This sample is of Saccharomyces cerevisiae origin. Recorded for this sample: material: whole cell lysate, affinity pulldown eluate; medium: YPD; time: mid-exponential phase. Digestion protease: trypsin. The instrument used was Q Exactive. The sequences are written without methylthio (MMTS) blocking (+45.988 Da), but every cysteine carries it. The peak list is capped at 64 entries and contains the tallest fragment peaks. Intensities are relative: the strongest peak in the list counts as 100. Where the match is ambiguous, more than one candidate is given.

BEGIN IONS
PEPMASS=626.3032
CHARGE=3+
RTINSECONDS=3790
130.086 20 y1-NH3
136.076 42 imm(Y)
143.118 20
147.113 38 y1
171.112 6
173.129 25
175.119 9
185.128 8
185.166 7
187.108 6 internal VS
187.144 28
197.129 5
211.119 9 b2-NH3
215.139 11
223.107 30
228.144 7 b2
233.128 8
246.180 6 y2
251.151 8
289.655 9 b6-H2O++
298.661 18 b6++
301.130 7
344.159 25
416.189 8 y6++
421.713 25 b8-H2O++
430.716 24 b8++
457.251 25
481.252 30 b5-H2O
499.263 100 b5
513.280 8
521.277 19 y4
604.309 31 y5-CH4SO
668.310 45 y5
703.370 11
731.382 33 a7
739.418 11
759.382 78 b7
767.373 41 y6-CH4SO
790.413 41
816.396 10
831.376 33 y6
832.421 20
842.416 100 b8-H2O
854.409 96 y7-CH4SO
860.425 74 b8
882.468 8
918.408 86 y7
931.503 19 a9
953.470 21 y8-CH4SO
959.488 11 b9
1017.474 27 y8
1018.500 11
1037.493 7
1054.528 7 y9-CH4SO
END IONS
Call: ARPSSPYTVSYM(ox)M(ox)QVK - 99%
Modifications: oxidation on M12 and oxidation on M13 | Precursor mass error: +1.0 ppm | Explained intensity: 75% | Protein: Pleiotropic ABC efflux transporter of multiple drugs (PDR5, P33302) | Location: 491-506 | Neutral mass: 1875.888 Da | Stretches of unproven order: A1-R2, P3-S5, M13-Q14